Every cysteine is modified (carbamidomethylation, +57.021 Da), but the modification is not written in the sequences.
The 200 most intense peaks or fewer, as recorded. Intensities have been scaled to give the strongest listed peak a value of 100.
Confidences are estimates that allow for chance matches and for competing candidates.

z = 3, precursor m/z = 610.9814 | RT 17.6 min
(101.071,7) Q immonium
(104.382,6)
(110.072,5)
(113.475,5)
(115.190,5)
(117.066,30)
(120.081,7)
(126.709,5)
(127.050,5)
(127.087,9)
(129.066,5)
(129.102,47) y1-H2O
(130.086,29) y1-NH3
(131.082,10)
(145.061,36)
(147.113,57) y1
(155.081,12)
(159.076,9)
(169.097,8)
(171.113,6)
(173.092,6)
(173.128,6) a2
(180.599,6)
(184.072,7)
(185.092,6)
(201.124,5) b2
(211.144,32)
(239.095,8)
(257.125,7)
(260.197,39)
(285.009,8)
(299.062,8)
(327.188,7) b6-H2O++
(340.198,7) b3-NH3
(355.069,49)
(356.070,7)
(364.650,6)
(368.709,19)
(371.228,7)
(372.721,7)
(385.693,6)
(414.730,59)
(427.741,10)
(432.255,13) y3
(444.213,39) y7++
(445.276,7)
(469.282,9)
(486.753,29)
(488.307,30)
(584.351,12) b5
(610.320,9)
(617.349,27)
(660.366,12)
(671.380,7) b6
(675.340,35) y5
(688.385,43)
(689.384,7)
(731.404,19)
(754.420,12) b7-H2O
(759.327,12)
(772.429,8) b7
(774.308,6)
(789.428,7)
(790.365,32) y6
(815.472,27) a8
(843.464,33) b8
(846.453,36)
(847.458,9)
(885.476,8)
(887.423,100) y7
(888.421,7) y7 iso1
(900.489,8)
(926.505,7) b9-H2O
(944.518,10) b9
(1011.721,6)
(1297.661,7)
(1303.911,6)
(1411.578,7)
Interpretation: SLRINSTATPDQDREK, 99%
PTMs: none | Formula: C74H127N25O29 | Theoretical neutral mass: 1829.9232 Da | Error: -0.4 ppm | Intensity explained: 40% | Bonds covered: 10 of 15 | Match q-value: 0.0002 | Protein's organism: Mus musculus | Observed mass: 1829.922 Da | Stretches of unproven order: S1-L2, R3-N5, Q12-D13, R14-E15

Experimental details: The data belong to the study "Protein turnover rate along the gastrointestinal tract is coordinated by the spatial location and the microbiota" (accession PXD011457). Sample origin: Mus musculus. Conditions of this sample: treatment: germ-free. The proteins had been digested by trypsin. Ion dissociation was performed by HCD.